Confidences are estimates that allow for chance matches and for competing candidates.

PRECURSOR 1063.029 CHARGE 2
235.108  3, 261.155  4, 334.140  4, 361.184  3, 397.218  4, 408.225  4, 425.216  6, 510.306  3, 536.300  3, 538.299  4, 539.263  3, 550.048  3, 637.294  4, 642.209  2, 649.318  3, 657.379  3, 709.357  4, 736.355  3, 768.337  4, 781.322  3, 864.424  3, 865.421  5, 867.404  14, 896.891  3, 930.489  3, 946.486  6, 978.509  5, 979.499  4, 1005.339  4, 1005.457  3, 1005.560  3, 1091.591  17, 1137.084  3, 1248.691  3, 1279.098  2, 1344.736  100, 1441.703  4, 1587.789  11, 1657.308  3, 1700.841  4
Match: LSSHIFAFEFPLSSSNVDK
P(correct): 0.90
Intensity explained: 16% | Cleavages seen: 5 of 18 | From protein: Down-regulator of invasive growth 1 (DIG1, Q03063) | Organism: Saccharomyces cerevisiae | Order not shown by the fragments: L1-H4, F6-F10, P11-L12, S14-K19
Marked peaks: {"397.218": "a4", "425.216": "b4", "510.306": "a5", "538.299": "b5", "649.318": "y6", "736.355": "y7", "946.486": "y9", "1587.789": "y14", "1700.841": "y15"}

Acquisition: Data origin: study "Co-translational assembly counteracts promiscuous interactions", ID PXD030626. Taxonomy: Saccharomyces cerevisiae. Strep-Tactin affinity pull-down eluates reduced (TCEP), alkylated (IAA), S-trap tryptic digestion, OASIS desalting; nano-LC C18 (50 cm) 90 min gradient, data-dependent HCD on Orbitrap Fusion Lumos. Experimental condition: material: affinity pull-down eluate. For digestion, trypsin was used. The instrument in this experiment was Orbitrap Fusion Lumos. Processing: isotope clusters collapsed and converted to charge 1; other peaks left as measured.